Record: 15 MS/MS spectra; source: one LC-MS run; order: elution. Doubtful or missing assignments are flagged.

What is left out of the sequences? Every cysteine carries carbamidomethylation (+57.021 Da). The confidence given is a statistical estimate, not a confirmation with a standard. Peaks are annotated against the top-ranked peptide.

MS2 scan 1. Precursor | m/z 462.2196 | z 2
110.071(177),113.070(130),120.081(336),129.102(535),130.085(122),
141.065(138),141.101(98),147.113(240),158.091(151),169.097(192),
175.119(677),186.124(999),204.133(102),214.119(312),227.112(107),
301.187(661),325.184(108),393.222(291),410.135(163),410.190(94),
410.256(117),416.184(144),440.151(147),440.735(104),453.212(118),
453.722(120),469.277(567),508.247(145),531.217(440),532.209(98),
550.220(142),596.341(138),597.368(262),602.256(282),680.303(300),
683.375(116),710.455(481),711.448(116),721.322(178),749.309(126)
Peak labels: 120.081 -> F immonium | 158.091 -> y1-NH3 | 175.119 -> y1 | 227.112 -> b2-NH3 | 393.222 -> y3 | 410.190 -> y7-NH3(2+) | 416.184 -> b4 | 453.212 -> precursor-H2O(2+) | 508.247 -> y4 | 531.217 -> b5 | 602.256 -> b6 | 680.303 -> y6 | 721.322 -> a7 | 749.309 -> b7
Match: SRGDDAFR, probability 99%
Probably co-isolated: NVIKPAPGK [z=2] - 147.113 -> y1 | 204.133 -> y2 | 214.119 -> b2 | 301.187 -> y3 | 469.277 -> y5 | 597.368 -> y6 | 710.455 -> y7

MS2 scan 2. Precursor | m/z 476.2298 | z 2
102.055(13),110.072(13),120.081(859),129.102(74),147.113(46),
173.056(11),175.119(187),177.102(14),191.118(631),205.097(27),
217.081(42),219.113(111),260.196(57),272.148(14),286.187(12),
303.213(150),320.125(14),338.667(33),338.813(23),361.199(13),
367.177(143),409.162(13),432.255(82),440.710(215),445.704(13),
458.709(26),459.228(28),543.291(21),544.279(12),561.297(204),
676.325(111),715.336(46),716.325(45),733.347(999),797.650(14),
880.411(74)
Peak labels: 102.055 -> E immonium | 120.081 -> F immonium | 173.056 -> GD internal | 175.119 -> y1 | 177.102 -> FG-CO internal | 191.118 -> a2 | 205.097 -> FG internal | 219.113 -> b2 | 272.148 -> y4-H2O(2+) | 286.187 -> y2-NH3 | 303.213 -> y2 | 320.125 -> FGD internal | 338.667 -> y5(2+) | 367.177 -> y6(2+) | 432.255 -> y3 | 440.710 -> y7(2+) | 543.291 -> y4-H2O | 561.297 -> y4 | 676.325 -> y5 | 715.336 -> y6-H2O | 716.325 -> y6-NH3 | 733.347 -> y6 | 880.411 -> y7
Match: AFGDEEKR, probability 99%

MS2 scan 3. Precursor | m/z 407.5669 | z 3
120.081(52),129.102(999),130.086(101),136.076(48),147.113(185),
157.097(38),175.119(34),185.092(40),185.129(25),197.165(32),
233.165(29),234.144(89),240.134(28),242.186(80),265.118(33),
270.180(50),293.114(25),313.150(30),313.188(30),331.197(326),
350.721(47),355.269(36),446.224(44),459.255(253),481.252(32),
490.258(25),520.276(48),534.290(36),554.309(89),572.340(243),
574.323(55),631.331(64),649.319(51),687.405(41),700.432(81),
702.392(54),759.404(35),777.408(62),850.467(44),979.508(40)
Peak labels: 129.102 -> y1-H2O | 130.086 -> y1-NH3 | 136.076 -> Y immonium | 147.113 -> y1 | 157.097 -> y3-H2O(2+) | 234.144 -> y2 | 242.186 -> b2 | 313.188 -> y3-H2O | 331.197 -> y3 | 446.224 -> y4 | 481.252 -> y8-H2O(2+) | 490.258 -> y8(2+) | 520.276 -> YLKD internal | 534.290 -> b4 | 554.309 -> y9(2+) | 574.323 -> y5 | 687.405 -> y6 | 850.467 -> y7 | 979.508 -> y8
Match: IKEYLKDPSK, probability 99%

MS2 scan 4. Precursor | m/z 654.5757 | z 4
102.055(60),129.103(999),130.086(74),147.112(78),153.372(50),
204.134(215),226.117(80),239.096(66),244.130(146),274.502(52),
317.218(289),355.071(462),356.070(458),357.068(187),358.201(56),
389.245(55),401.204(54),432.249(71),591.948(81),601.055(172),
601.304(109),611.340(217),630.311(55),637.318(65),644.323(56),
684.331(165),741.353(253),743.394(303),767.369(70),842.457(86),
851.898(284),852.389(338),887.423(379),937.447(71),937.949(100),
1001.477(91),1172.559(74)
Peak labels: 102.055 -> E immonium | 129.103 -> y1-H2O | 130.086 -> y1-NH3 | 147.112 -> y1 | 204.134 -> y2 | 244.130 -> DK internal | 317.218 -> y3 | 401.204 -> GTIE internal | 432.249 -> y4 | 591.948 -> y17(3+) | 601.055 -> y23(4+) | 601.304 -> y23(4+) iso1 | 684.331 -> y6 | 741.353 -> y7 | 743.394 -> b7 | 842.457 -> b8 | 851.898 -> y16(2+) | 852.389 -> y8-NH3 | 887.423 -> y17(2+) | 1001.477 -> y19(2+) | 1172.559 -> y11
Match: VDKGTIEVAGTDKETTTQGHDDLGK, probability 90%

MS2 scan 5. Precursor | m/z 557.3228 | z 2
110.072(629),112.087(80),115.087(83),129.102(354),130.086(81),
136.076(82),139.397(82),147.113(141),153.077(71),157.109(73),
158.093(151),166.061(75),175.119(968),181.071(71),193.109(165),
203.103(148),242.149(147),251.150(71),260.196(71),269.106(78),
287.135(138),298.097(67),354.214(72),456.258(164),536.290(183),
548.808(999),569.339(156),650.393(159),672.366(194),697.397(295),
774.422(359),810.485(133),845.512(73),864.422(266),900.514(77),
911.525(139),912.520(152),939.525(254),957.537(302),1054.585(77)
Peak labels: 112.087 -> R-NH3 immonium | 157.109 -> y1-H2O | 158.093 -> y1-NH3 | 175.119 -> y1 | 242.149 -> IQ internal | 287.135 -> y2-NH3 | 456.258 -> b4 | 548.808 -> precursor-NH3(2+) | 569.339 -> b5 | 697.397 -> b6 | 810.485 -> b7 | 900.514 -> y7 | 911.525 -> a8 | 912.520 -> a8 iso1 | 939.525 -> b8 | 957.537 -> y8
Match: RGEIIQLER, probability 99%

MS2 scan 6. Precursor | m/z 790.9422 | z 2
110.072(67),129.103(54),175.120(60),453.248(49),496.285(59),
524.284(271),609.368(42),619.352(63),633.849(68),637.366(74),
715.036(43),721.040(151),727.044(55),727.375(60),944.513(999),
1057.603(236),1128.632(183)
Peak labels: 110.072 -> H immonium | 175.120 -> y1 | 453.248 -> b4 | 524.284 -> b5 | 619.352 -> b6-H2O | 637.366 -> b6 | 944.513 -> y9 | 1057.603 -> y10 | 1128.632 -> y11
Match: LTTHAIPASQSLVSR, probability 90%

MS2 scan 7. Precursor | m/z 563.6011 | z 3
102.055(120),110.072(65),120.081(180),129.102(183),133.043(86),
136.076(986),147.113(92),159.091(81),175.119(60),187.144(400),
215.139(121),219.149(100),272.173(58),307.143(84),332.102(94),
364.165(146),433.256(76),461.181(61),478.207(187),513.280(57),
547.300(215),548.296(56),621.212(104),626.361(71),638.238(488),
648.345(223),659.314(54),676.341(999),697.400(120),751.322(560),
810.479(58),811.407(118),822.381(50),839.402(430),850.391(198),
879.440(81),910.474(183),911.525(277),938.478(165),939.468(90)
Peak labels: 102.055 -> E immonium | 129.102 -> y1-H2O | 133.043 -> C(cam) immonium | 136.076 -> Y immonium | 147.113 -> y1 | 307.143 -> y2 | 332.102 -> CNG internal | 364.165 -> y3 | 433.256 -> b3 | 461.181 -> y4-NH3 | 478.207 -> y4 | 547.300 -> b4 | 621.212 -> y5-NH3 | 638.238 -> y5 | 648.345 -> a5 | 659.314 -> b5-NH3 | 676.341 -> b5 | 751.322 -> y6 | 811.407 -> a6 | 822.381 -> b6-NH3 | 839.402 -> b6 | 850.391 -> y7 | 910.474 -> a7 | 938.478 -> b7
Match: RYINEYVICNGCK, probability 99%
Probably co-isolated: TITLALATGHK [z=2] - 215.139 -> b2 | 513.280 -> y5 | 626.361 -> y6 | 697.400 -> y7 | 810.479 -> y8 | 911.525 -> y9

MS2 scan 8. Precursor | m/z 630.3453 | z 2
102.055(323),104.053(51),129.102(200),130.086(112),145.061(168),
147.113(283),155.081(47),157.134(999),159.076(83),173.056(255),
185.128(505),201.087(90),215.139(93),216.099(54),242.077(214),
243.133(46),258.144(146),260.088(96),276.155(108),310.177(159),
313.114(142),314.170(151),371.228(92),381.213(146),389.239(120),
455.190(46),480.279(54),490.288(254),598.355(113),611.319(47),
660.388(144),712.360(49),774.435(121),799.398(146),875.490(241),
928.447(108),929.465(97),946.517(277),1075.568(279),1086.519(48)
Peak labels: 102.055 -> E immonium | 129.102 -> y1-H2O | 130.086 -> y1-NH3 | 147.113 -> y1 | 157.134 -> a2 | 185.128 -> b2 | 201.087 -> EA internal | 215.139 -> IT internal | 216.099 -> TN internal | 243.133 -> LE internal | 258.144 -> y2-H2O | 276.155 -> y2 | 314.170 -> b3 | 371.228 -> y3-H2O | 389.239 -> y3 | 490.288 -> y4 | 660.388 -> y6 | 774.435 -> y7 | 875.490 -> y8 | 946.517 -> y9 | 1075.568 -> y10
Match: ALEATNGITLEK, probability 99%

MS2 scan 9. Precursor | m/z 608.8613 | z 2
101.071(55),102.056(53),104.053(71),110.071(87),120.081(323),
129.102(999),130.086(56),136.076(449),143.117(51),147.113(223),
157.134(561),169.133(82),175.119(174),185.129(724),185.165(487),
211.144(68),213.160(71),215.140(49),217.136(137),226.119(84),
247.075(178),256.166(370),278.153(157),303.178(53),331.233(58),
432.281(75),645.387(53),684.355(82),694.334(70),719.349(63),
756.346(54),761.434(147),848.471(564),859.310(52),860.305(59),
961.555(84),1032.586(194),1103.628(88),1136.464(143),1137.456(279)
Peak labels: 102.056 -> E immonium | 129.102 -> y1-H2O | 130.086 -> y1-NH3 | 147.113 -> y1 | 157.134 -> a2 | 185.129 -> b2 | 215.140 -> TL internal | 256.166 -> b3 | 331.233 -> y3 | 432.281 -> y4 | 761.434 -> y7 | 848.471 -> y8 | 961.555 -> y9 | 1032.586 -> y10 | 1103.628 -> y11
Match: IAAISSLETLAK, probability 99%

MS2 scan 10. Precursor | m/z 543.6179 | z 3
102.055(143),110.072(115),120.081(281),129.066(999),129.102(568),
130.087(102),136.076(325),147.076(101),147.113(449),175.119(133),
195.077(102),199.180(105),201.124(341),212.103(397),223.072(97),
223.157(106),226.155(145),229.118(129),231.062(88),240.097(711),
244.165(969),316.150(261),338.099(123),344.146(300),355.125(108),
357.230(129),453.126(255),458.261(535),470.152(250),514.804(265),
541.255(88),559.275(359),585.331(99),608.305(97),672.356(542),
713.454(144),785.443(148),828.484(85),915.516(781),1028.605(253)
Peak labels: 102.055 -> a1 | 129.102 -> y1-H2O | 130.087 -> y1-NH3 | 147.113 -> y1 | 201.124 -> LS internal | 226.155 -> y2-H2O | 229.118 -> DL internal | 231.062 -> DD internal | 240.097 -> b2-H2O | 244.165 -> y2 | 316.150 -> LSD internal | 344.146 -> DDL internal | 355.125 -> b3-H2O | 357.230 -> y6(2+) | 458.261 -> y8(2+) | 470.152 -> b4-H2O | 514.804 -> y9(2+) | 713.454 -> y6 | 828.484 -> y7 | 915.516 -> y8 | 1028.605 -> y9
Match: EQDDLLSDLKDIPK, probability 90%

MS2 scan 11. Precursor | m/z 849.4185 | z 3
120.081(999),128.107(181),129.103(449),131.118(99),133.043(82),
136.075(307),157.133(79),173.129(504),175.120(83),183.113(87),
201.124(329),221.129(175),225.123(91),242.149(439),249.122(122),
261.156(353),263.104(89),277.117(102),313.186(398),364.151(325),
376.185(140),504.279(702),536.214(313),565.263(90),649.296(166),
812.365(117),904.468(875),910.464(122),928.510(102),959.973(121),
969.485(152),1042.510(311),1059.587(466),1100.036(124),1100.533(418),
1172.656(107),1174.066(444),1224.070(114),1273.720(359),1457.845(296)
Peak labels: 120.081 -> F immonium | 129.103 -> y1-H2O | 133.043 -> C(cam) immonium | 136.075 -> Y immonium | 173.129 -> a2 | 183.113 -> b2-H2O | 201.124 -> b2 | 221.129 -> TF-CO internal | 249.122 -> TF internal | 261.156 -> y2 | 263.104 -> FD internal | 277.117 -> FE internal | 364.151 -> TFD internal | 376.185 -> y3 | 536.214 -> y4 | 649.296 -> y5 | 812.365 -> y6 | 904.468 -> y15(2+) | 959.973 -> y16-H2O(2+) | 1042.510 -> y17(2+) | 1100.036 -> y18(2+) | 1224.070 -> y20(2+)
Match: VTFDFEPFRPINASLYLCDNK, probability 99%

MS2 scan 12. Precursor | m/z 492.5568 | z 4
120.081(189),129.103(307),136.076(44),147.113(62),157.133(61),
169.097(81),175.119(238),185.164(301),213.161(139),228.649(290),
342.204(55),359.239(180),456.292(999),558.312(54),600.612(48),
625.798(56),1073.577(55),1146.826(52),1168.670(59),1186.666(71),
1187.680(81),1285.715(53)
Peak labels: 169.097 -> PA internal | 175.119 -> y1 | 185.164 -> a2 | 213.161 -> b2 | 228.649 -> y4(2+) | 342.204 -> b3 | 359.239 -> y3 | 456.292 -> y4 | 1168.670 -> b11-H2O
Match: LVELLLHPSPSVLIPALR, probability 90%

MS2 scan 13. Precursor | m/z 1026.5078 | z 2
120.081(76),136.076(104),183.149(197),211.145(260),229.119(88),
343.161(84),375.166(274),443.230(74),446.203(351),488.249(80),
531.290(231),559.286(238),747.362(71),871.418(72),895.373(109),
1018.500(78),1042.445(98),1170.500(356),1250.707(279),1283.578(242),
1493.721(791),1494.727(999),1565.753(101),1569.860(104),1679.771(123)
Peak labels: 120.081 -> F immonium | 136.076 -> Y immonium | 183.149 -> a2 | 211.145 -> b2 | 375.166 -> PYN internal | 446.203 -> PYNA internal | 488.249 -> b4 | 531.290 -> a5 | 559.286 -> b5 | 747.362 -> y13(2+) | 895.373 -> y8 | 1042.445 -> y9 | 1170.500 -> y10 | 1283.578 -> y11 | 1493.721 -> y13 | 1494.727 -> y13 iso1
Match: LPYNAPLIQFSSWMGGDR, probability 60%; else LPYNAPIIQFSSWMGGDR, probability 25%

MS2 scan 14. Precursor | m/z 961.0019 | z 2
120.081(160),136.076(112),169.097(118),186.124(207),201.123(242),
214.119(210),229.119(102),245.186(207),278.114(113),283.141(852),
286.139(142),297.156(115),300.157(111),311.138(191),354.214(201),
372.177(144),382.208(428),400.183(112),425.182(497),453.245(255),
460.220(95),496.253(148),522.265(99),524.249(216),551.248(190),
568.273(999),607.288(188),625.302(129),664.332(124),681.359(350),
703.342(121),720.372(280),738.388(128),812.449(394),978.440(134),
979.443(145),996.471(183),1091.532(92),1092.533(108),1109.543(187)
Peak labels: 120.081 -> F immonium | 136.076 -> Y immonium | 169.097 -> PA internal | 186.124 -> NV-CO internal | 201.123 -> VT internal | 214.119 -> NV internal | 229.119 -> DL internal | 245.186 -> y2 | 278.114 -> YN internal | 283.141 -> a2 | 286.139 -> VAD internal | 300.157 -> ADL internal | 311.138 -> b2 | 372.177 -> IEE internal | 382.208 -> PANV internal | 400.183 -> NVAD internal | 425.182 -> b3 | 453.245 -> PANVA internal | 496.253 -> a4 | 524.249 -> b4 | 568.273 -> PANVAD internal | 607.288 -> b5-H2O | 625.302 -> b5 | 720.372 -> b6-H2O | 738.388 -> b6 | 812.449 -> y8 | 978.440 -> b8-H2O | 979.443 -> b8-NH3 | 996.471 -> b8 | 1091.532 -> b9-H2O | 1092.533 -> b9-NH3 | 1109.543 -> b9
Match: FYNVTIEELPANVADLL, probability 99%

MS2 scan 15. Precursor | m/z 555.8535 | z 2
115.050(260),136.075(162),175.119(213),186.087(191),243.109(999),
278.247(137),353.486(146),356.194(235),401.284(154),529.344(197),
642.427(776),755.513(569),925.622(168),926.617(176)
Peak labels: 115.050 -> b2 | 175.119 -> y1 | 356.194 -> b5 | 401.284 -> y3 | 755.513 -> y7
Match: GGLGAAVLALLR, probability 90%

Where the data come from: Proteolysis was carried out with trypsin. Instrument: Q Exactive.